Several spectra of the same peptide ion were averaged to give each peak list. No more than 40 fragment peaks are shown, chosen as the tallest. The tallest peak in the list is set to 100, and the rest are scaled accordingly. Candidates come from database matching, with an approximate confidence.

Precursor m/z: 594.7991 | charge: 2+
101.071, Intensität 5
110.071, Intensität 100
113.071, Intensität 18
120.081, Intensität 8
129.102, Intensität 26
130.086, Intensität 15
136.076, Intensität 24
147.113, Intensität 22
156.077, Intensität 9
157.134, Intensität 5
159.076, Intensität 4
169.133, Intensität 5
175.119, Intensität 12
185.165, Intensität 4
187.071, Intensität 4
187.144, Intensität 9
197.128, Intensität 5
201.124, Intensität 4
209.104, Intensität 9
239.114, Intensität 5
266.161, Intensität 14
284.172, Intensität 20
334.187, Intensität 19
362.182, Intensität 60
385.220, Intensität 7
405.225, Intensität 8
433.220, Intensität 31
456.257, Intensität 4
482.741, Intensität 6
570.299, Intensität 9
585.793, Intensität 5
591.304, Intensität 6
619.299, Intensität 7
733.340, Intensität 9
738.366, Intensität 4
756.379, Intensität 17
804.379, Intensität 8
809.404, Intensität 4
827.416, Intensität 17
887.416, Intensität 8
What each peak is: y1 (147.11) | y2 (284.17) | y3 (385.22) | y4 (456.26) | y5 (570.30) | y6 (756.38) | y7 (827.42) | y8++ (482.74) | b3 (362.18) | b4 (433.22) | b5 (619.30) | b6 (733.34) | b7 (804.38) | y1-H2O (129.10) | y1-NH3 (130.09) | y2-H2O (266.16) | y6-H2O (738.37) | y7-H2O (809.40) | b8-H2O (887.42) | a2 (197.13) | a3 (334.19) | a4 (405.23) | a5 (591.30) | p-H2O++ (585.79) | HA internal (209.10) | TH internal (239.11) | immonium H (110.07)
Shortlist:
1) Q(-17.03)LHAWNATHK | very strong, 99%
Molecular formula: C54H77N17O14; Explained intensity: 80%; Protein's organism: Escherichia coli; Order taken from the database: Q1-L2

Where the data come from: The sample was sourced from Escherichia coli. Ion dissociation was performed by HCD.